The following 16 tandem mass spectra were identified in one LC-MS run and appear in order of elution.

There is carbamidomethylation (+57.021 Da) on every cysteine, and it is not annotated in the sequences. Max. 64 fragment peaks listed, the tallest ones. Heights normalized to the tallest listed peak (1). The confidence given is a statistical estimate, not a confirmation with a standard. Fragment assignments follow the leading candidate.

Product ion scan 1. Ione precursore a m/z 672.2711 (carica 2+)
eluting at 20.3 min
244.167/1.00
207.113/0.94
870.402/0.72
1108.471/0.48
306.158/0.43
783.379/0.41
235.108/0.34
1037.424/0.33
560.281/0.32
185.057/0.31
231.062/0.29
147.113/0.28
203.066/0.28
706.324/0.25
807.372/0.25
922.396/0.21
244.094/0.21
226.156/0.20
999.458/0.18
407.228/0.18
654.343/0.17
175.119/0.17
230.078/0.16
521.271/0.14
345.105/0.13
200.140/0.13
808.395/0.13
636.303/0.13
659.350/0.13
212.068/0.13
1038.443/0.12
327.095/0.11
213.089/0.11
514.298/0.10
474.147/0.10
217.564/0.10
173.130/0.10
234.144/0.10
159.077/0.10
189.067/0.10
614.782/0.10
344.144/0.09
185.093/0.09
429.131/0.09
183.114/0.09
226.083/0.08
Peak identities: y1 147.113, y2 244.167, y3 407.228, y4 521.271, y5 636.303, y6 783.379, y7 870.402, y8 999.458, b2 231.062, b3 345.105, b4 474.147, y2-H2O 226.156, b3-H2O 327.095, a2 203.066
Putative peptide: DDNESFDNYPK [0.90]
Formula: C57H78N14O24 | Theoretical neutral mass: 1342.5313 Da | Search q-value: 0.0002
Likely also present: AYADDTGVEDMR [z=2] - y1 175.119, b2 235.108, y2 306.158, y6 706.324, y7 807.372, y8 922.396, y9 1037.424

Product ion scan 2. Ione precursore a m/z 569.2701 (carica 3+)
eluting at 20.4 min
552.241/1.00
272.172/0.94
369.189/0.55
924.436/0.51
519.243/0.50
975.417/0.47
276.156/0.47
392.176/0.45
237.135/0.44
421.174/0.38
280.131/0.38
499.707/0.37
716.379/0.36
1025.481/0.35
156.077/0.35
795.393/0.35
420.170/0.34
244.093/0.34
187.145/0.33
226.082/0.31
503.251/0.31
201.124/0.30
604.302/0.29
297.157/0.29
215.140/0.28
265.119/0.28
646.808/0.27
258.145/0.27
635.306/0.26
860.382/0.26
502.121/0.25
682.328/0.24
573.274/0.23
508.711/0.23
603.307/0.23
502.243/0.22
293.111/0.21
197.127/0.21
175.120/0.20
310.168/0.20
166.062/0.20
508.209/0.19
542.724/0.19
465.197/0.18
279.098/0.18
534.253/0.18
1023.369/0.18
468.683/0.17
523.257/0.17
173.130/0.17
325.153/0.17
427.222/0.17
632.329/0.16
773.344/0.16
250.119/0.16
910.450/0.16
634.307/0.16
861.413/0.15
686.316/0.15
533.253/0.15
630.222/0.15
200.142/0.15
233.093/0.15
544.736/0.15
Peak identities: y6 716.379, y7^2 427.222, y9^2 573.274, y10^2 646.808, y11^2 682.328, b2 244.093, b2-H2O 226.082, b3-H2O 325.153
Putative peptide: ENVAFYEHNNNNLK [0.90]
Formula: C74H108N22O25 | Theoretical neutral mass: 1704.7856 Da | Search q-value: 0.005

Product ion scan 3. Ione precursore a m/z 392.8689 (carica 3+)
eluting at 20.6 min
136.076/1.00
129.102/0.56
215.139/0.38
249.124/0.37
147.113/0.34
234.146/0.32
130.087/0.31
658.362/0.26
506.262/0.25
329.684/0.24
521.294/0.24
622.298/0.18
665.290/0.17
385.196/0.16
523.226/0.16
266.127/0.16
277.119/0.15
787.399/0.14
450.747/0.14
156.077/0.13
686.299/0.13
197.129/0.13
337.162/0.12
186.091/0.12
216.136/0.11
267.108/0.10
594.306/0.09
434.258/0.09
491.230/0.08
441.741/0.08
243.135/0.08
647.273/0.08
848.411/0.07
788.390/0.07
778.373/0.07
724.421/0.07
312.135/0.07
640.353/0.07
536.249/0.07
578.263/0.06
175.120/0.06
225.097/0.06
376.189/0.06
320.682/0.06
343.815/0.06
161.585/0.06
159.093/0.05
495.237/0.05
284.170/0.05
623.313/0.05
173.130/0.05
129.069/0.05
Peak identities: y1 147.113, y2 234.146, y4 434.258, y5 521.294, y6 658.362, y6^2 329.684, y7 787.399, y8^2 450.747, b2 277.119, y1-H2O 129.102, y1-NH3 130.087, y2-H2O 216.136, y6-H2O 640.353, y7-H2O^2 385.196, y8-H2O^2 441.741, y9-H2O^2 506.262, a2 249.124, internal EL-CO 215.139, internal HS 225.097, internal EL 243.135, internal EH 267.108
Putative peptide: FELEHSSISK [0.99]
Formula: C52H81N13O18 | Theoretical neutral mass: 1175.5823 Da | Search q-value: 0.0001

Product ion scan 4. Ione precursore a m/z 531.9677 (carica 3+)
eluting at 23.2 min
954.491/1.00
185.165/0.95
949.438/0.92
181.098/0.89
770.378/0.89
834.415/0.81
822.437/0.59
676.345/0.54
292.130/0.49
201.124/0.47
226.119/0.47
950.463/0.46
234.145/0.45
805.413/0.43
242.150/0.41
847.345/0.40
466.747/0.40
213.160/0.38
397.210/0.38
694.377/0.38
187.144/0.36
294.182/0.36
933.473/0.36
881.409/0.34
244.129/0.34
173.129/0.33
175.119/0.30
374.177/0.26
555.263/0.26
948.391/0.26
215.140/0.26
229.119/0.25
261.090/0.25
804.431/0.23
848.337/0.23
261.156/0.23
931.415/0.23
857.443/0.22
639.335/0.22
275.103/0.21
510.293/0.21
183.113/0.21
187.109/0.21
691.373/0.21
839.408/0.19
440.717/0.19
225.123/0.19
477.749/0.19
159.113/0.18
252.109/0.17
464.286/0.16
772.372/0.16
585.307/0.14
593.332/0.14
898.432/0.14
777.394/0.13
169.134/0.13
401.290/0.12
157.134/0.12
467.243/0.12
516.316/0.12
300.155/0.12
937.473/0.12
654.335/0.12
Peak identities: y2 261.156, y7 857.443, y8 954.491, y8^2 477.749, y12^2 691.373, b2 213.160, y2-NH3 244.129, y8-NH3 937.473, a2 185.165
Putative peptide: IVLADKPPIQEENK [0.90]
Formula: C71H120N18O23 | Theoretical neutral mass: 1592.8774 Da | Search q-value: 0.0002
Likely also present: LDGTCDIIR [z=2] - y1 175.119, b2 229.119, y3 401.290, y4 516.316, y5 676.345, y6 777.394, y7 834.415, y8 949.438

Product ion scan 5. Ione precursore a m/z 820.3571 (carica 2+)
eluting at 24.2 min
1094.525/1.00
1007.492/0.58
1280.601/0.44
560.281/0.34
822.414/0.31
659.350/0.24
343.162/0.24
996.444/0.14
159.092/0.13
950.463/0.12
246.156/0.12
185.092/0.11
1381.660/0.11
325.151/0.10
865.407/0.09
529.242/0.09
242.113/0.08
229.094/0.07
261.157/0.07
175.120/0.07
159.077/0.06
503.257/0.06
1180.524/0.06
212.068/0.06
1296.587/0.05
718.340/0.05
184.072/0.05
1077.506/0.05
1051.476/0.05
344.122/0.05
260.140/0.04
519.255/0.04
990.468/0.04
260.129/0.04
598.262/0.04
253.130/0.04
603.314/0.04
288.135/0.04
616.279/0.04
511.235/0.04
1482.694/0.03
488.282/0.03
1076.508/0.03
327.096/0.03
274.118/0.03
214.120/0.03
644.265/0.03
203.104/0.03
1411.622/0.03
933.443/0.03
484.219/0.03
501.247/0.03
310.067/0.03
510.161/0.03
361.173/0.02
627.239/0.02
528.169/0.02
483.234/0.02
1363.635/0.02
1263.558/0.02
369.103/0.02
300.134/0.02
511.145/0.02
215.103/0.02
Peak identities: y2 261.157, y4 488.282, y5 603.314, y6 718.340, y7 865.407, y8 996.444, y11 1296.587, y12 1411.622, b2 229.094, b3 344.122, b6 644.265, y9-H2O 1077.506, b2-NH3 212.068, b3-NH3 327.096, b5-NH3 528.169, b6-NH3 627.239
Putative peptide: NNDSNVMFDDNINK [0.90]
Formula: C66H102N20O27S | Theoretical neutral mass: 1638.6944 Da | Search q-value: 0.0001

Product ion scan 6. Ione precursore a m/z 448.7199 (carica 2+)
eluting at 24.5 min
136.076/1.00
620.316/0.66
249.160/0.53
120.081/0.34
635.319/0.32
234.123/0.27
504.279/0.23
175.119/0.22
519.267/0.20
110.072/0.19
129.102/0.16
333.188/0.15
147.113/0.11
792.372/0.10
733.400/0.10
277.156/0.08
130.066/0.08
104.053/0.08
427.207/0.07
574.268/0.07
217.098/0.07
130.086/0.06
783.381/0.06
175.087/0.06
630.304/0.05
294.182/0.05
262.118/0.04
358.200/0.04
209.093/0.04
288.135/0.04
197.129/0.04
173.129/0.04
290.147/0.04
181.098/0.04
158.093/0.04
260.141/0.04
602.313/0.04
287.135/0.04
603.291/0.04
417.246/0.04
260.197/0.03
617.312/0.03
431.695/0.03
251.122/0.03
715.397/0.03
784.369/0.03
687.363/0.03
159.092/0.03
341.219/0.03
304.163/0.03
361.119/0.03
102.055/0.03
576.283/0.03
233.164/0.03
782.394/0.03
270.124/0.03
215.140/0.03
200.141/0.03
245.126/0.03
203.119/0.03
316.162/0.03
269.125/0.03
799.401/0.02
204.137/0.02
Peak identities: y1 175.119, y2 304.163, y3 417.246, y4 504.279, y5 635.319, y6 782.394, b2 262.118, y1-NH3 158.093, y2-NH3 287.135, y5-H2O 617.312, a2 234.123, imm(E) 102.055, imm(M) 104.053, imm(F) 120.081
Putative peptide: NFMSIER [0.99]
Formula: C38H61N11O12S | Theoretical neutral mass: 895.4222 Da | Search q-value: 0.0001

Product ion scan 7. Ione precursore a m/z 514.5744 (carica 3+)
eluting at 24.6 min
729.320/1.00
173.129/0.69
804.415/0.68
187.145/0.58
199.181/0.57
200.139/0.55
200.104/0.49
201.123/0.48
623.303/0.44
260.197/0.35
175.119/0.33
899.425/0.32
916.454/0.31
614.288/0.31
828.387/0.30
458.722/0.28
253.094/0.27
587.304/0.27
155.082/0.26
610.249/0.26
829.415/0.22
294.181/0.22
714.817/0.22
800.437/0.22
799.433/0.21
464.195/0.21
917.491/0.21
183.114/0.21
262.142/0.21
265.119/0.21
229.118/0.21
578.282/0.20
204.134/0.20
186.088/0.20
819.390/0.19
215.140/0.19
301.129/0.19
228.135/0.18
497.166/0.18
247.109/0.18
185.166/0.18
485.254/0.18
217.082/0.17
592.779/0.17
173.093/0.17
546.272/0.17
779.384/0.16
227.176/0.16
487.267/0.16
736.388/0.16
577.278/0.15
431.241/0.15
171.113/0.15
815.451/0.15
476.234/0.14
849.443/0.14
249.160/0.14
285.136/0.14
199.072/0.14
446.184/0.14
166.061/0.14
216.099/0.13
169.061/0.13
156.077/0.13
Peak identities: y2 294.181, y3 431.241, y4 546.272, y6 819.390, y9^2 592.779, y11^2 714.817, b2 229.118, b5 610.249, a2 201.123
Putative peptide: LDEHDICIDHFK [0.90]
Formula: C67H100N18O22S | Theoretical neutral mass: 1540.6980 Da | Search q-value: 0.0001

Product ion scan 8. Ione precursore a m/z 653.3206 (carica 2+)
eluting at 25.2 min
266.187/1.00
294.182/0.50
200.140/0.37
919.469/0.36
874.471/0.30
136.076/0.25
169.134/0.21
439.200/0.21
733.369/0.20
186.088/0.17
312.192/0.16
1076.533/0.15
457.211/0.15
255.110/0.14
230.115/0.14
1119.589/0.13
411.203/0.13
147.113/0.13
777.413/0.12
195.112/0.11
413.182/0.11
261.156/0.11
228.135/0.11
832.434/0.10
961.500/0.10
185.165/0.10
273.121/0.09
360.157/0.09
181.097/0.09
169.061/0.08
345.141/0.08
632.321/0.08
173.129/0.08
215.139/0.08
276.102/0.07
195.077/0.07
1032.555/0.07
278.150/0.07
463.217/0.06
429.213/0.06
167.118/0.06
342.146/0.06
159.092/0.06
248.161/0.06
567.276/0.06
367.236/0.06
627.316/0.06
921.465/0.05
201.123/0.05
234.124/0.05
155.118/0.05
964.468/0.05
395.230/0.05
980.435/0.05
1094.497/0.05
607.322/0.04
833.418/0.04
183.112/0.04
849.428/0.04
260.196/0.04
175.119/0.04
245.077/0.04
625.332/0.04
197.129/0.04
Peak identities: y1 147.113, y2 248.161, y5 567.276, y7 777.413, y8 874.471, y9 961.500, y10 1076.533, b2 230.115, b3 345.141
Putative peptide: TQDSPPLGFDTK [0.90]
Formula: C57H88N14O21 | Theoretical neutral mass: 1304.6248 Da | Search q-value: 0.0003

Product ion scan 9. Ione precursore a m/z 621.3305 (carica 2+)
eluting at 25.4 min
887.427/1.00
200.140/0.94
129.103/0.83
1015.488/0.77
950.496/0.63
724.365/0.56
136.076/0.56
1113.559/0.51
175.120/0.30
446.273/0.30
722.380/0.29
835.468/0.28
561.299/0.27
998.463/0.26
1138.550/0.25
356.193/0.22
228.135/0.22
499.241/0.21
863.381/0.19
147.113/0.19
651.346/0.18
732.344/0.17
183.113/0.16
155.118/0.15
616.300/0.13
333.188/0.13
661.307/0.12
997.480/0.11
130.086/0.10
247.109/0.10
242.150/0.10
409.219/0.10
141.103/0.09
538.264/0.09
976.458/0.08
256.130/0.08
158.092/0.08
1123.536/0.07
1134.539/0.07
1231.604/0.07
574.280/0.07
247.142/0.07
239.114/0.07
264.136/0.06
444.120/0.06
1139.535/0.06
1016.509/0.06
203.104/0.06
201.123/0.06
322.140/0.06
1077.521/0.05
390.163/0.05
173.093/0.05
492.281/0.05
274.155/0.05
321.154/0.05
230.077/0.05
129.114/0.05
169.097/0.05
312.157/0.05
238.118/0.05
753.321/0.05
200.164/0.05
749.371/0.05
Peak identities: y1 175.120, y3 409.219, y4 538.264, y5 651.346, y6 722.380, y7 835.468, y8 950.496, y9 1113.559, y1-NH3 158.092, y2-NH3 321.154, b2-H2O 274.155, b3-NH3 390.163, imm(R) 129.114, imm(Y) 136.076
Putative peptide: KYDLAIEAYR [0.99]
Formula: C57H88N14O17 | Theoretical neutral mass: 1240.6452 Da | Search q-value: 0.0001
Likely also present: NLQYYDLSAR [z=2] - b2 228.135, y3 333.188, b3 356.193, y4 446.273, y5 561.299, y6 724.365, y7 887.427, y8 1015.488

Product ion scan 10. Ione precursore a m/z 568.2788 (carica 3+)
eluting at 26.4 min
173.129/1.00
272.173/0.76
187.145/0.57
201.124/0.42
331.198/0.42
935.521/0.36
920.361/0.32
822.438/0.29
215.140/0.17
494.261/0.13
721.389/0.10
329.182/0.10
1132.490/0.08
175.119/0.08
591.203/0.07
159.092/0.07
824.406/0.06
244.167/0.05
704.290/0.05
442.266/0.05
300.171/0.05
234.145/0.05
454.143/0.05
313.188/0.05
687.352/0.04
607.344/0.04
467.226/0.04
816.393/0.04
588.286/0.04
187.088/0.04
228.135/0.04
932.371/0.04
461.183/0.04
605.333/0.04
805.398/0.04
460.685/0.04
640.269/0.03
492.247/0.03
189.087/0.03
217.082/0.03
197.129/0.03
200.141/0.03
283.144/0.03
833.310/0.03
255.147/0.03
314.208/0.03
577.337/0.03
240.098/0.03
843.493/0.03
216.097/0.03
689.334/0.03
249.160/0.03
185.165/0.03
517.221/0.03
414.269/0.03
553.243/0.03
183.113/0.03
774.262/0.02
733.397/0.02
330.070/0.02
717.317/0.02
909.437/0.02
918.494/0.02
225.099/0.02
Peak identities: y1 175.119, y2 272.173, y6 687.352, y7 824.406, b2 300.171, y2-NH3 255.147, imm(W) 159.092
Putative peptide: IWSIYESHVSNDPR [0.90]
Formula: C76H111N21O24 | Theoretical neutral mass: 1701.8111 Da | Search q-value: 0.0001

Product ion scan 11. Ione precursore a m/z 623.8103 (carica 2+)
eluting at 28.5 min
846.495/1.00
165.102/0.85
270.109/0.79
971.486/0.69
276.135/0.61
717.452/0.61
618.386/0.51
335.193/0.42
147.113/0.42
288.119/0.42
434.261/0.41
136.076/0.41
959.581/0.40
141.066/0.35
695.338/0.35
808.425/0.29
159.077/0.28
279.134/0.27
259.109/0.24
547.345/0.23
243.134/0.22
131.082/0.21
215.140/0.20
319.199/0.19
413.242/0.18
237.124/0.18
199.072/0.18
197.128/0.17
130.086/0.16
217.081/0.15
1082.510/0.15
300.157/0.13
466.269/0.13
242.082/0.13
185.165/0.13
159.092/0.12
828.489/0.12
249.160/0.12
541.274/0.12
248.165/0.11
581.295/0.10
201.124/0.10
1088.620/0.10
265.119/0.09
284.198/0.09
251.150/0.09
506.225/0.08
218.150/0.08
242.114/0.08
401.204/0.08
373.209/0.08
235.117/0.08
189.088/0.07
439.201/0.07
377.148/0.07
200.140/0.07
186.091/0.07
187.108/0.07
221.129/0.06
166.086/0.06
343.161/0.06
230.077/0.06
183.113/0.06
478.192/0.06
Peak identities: y1 147.113, y2 218.150, y3 319.199, y4 466.269, y5 581.295, y6 695.338, y7 808.425, y8 971.486, b2 276.135, b3 439.201, y1-NH3 130.086, y2-H2O 200.140, y2-NH3 201.124, y9-H2O^2 541.274, b2-NH3 259.109, internal IND 343.161, internal NDF 377.148, internal NDFT 478.192, internal YIND 506.225, imm(Y) 136.076
Putative peptide: FQYINDFTAK [0.99]
Formula: C59H83N13O17 | Theoretical neutral mass: 1245.6030 Da | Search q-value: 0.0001
Likely also present: ASEIEVAIVSTK [z=2] - b2 159.077, b3 288.119, y3 335.193, b4 401.204, y4 434.261, y5 547.345, y6 618.386, y7 717.452, y8 846.495, y9 959.581, y10 1088.620

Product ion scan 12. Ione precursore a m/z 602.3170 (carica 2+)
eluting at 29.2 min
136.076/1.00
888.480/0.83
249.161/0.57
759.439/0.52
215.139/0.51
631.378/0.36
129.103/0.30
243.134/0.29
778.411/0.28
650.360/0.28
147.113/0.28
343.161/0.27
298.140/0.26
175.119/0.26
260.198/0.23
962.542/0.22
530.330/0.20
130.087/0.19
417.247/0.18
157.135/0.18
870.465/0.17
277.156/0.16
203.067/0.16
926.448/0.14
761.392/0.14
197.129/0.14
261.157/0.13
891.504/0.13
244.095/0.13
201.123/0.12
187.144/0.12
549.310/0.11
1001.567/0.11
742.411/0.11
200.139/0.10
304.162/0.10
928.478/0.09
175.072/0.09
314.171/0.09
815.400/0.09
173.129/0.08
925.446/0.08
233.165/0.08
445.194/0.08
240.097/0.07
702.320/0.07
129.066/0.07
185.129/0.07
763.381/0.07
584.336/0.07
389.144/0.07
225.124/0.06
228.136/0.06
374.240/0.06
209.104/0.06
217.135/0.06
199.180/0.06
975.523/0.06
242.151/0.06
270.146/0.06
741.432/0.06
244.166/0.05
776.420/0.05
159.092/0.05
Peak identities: y1 175.119, y2 304.162, y3 417.247, y4 530.330, y5 631.378, y6 759.439, y7 888.480, y8 1001.567, b2 203.067, b4 445.194, y6-H2O 741.432, y6-NH3 742.411, y7-H2O 870.465, b3-H2O 298.140, a2 175.072
Putative peptide: DSIEQTILER [0.99]
Formula: C50H86N14O20 | Theoretical neutral mass: 1202.6143 Da | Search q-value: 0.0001
Likely also present: ELALQTSAMIK [z=2] - y1 147.113, b2 243.134, y2 260.198, b3 314.171, y5 549.310, y6 650.360, y7 778.411, y8 891.504, y9 962.542

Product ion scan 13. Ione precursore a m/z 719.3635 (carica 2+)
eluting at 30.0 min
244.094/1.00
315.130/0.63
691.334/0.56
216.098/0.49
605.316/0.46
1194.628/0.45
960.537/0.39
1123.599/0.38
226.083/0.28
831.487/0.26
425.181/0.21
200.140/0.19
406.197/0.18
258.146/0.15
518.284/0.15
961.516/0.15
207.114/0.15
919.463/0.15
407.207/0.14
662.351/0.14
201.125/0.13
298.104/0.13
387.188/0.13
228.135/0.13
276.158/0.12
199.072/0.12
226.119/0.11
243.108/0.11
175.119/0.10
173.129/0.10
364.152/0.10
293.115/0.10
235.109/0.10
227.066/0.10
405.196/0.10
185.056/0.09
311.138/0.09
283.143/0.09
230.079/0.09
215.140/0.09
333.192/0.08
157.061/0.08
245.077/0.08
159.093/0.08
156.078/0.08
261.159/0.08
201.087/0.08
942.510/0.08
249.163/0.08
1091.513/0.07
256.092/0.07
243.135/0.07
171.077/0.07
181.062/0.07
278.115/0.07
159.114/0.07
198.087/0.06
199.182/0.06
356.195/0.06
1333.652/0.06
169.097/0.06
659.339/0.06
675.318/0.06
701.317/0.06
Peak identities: y2 276.158, y3 405.196, y4 518.284, y5 605.316, y7 831.487, y8 960.537, y9 1123.599, y10 1194.628, b2 244.094, b3 315.130, y2-H2O 258.146, y3-H2O 387.188, y8-H2O 942.510, b2-H2O 226.083, b2-NH3 227.066, b3-NH3 298.104, a2 216.098, internal IS-CO 173.129, internal EA 201.087, internal IS 201.125, internal AY-CO 207.114, internal EI-CO 215.140, internal AY 235.109, internal EI 243.135, internal YE 293.115, internal EAY 364.152, internal YEI 406.197
Putative peptide: NEAYEIISIEEK [0.99]
Formula: C63H100N14O24 | Theoretical neutral mass: 1436.7035 Da | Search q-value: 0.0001

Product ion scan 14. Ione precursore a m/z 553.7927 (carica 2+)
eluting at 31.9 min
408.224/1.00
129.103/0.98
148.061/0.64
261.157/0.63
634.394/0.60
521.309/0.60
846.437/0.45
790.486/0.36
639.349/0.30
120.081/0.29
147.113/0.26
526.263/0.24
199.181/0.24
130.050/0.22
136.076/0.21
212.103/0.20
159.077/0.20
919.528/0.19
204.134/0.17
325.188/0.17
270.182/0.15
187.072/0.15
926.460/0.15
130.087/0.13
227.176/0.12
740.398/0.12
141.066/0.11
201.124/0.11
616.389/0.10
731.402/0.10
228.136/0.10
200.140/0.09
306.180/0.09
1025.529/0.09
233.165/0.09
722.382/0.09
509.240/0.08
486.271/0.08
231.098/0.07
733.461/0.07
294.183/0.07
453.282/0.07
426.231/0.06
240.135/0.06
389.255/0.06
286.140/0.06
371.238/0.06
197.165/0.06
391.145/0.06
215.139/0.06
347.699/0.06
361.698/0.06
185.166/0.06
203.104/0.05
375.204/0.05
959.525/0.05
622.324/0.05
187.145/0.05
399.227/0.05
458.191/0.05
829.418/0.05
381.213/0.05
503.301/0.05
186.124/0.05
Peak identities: y1 148.061, b3 389.255, b4 503.301, b5 616.389, b6 731.402, b7 846.437, b8 959.525, y1-H2O 130.050, b3-H2O 371.238, b4-NH3 486.271, b7-NH3 829.418, imm(F) 120.081
Putative peptide: KFLNIDDIE [0.99]
Formula: C50H79N11O17 | Theoretical neutral mass: 1105.5655 Da | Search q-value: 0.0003
Likely also present: GEKPNLTEGVIIFGGK [z=3] - y1 147.113, b2 187.072, y2 204.134, y3 261.157, y4 408.224, y5 521.309, b5 526.263, y6 634.394, b6 639.349, y7 733.461, b7 740.398, y8 790.486, y9 919.528, b9 926.460, b10 1025.529

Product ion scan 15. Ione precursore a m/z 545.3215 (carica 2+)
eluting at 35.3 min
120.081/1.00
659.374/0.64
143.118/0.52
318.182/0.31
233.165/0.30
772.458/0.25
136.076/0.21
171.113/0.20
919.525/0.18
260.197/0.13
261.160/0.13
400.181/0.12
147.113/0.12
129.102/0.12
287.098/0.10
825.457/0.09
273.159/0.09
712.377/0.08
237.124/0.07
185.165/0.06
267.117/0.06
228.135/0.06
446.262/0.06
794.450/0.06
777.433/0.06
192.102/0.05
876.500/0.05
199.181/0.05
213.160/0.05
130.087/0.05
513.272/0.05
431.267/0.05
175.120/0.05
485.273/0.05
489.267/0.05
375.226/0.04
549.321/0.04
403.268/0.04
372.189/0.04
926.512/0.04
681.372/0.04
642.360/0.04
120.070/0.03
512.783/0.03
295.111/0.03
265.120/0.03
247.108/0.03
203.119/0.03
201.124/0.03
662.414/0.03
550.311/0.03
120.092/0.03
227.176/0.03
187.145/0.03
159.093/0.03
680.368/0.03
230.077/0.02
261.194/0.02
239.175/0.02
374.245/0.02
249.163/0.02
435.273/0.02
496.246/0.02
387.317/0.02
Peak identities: y1 147.113, y2 260.197, y3 375.226, y4 489.267, y6 659.374, y7 772.458, y8 919.525, b2 171.113, b3 318.182, b4 431.267, y1-H2O 129.102, y1-NH3 130.087, a2 143.118, a4 403.268, internal II-CO 199.181, internal II 227.176, internal ND 230.077, internal IF-CO 233.165, internal IF 261.160, internal GND 287.098, internal IFI 374.245, internal IGND 400.181, imm(F) 120.081
Putative peptide: GIFIIGNDLK [0.99]
Formula: C51H84N12O14 | Theoretical neutral mass: 1088.6230 Da | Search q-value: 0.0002

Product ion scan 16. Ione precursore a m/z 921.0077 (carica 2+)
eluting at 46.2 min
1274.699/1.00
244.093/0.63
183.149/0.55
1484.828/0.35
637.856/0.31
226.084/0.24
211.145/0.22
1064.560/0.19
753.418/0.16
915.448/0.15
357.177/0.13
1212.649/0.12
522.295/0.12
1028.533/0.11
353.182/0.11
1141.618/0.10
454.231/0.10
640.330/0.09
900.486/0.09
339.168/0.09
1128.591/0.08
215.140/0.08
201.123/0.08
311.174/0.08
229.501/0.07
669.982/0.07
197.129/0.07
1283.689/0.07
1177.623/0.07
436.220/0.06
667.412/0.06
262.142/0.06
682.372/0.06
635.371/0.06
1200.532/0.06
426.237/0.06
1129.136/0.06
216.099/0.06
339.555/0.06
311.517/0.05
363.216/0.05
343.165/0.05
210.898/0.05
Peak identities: y2 262.142, y4 522.295, y5 635.371, y9 1064.560, y10 1177.623, y11 1274.699, y11^2 637.856, y13 1484.828, b2 244.093, b3 357.177, b4 454.231, b2-H2O 226.084, b3-H2O 339.168, b4-H2O 436.220, a2 216.099, a4 426.237, internal LP-CO 183.149, internal LS 201.123, internal LP 211.145, internal DVQ 343.165, internal PLSDVQ 640.330
Putative peptide: ENLPIPLSDVQIFLDK [0.99]
Formula: C85H137N19O26 | Theoretical neutral mass: 1839.9982 Da | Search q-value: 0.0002

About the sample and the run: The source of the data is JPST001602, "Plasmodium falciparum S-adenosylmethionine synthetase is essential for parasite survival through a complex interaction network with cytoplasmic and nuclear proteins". Sample conditions: organism: Plasmodium falciparum; strain: NF54; extract: streptavidin pull-down of biotinylated proteins; method: nanoLC-MS/MS Orbitrap Exploris 480 DDA positive mode. Enzyme used for proteolysis: trypsin. Fragmentation | HCD.